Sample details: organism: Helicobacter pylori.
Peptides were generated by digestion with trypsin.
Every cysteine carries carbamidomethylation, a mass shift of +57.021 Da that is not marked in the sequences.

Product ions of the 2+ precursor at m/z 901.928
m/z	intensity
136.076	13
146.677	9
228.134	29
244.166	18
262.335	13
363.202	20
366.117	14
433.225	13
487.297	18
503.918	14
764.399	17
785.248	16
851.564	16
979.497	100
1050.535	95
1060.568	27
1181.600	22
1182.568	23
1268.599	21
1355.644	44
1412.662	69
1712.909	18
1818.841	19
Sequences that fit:
* VGAYGSSMASQYNSRPK	confident, 99%
Elemental formula: C76H119N23O26S | Bond coverage: 9 of 16 | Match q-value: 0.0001 | Observed mass: 1801.841 Da | Order not fixed by the main ion series: V1-A3, S7-M8, S10-Q11, Y12-N13, S14-R15, P16-K17
Fragment matches: 136.08 = immonium Y, 228.13 = b3, 244.17 = y2, 487.30 = y4, 764.40 = y6, 979.50 = y8, 1050.54 = y9, 1268.60 = y11, 1355.64 = y12, 1412.66 = y13